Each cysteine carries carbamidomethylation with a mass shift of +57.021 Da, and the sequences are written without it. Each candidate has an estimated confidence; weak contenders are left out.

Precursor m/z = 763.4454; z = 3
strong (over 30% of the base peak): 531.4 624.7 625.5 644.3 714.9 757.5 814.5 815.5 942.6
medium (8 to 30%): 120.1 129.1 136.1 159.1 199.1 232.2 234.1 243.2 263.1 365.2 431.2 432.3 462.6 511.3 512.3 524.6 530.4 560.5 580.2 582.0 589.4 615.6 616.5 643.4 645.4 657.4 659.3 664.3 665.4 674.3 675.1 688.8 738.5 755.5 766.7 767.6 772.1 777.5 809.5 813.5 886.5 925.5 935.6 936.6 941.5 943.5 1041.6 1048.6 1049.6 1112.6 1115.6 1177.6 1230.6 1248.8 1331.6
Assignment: LDAHKVLSALQAVQGLLVAQ[Deamidated]GR
Reliability: likely
Runners-up: n/a
Observed mass: 2287.314 Da
Annotated peaks: 232.2 is y2+; 432.3 is y4+; 531.4 is y5+; 615.6 is b12-H2O++; 624.7 is b12++; 644.3 is y6+; 645.4 is y6+ isotope; 757.5 is y7+; 766.7 is b15++; 777.5 is b7+; 814.5 is y8+; 815.5 is y8+ isotope; 925.5 is y9-NH3+; 935.6 is b9+; 936.6 is b9+ isotope; 942.6 is y9+; 943.5 is y9+ isotope; 1041.6 is y10+; 1048.6 is b10+; 1112.6 is y11+

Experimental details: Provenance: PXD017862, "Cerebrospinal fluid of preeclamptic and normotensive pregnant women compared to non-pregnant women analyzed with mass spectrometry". Species of origin: Homo sapiens. Recorded for this sample: material: cerebrospinal fluid. The protease here was trypsin. Instrument and fragmentation method: Orbitrap Fusion Lumos, HCD. The fragment scans are low resolution (about ±0.5 m/z).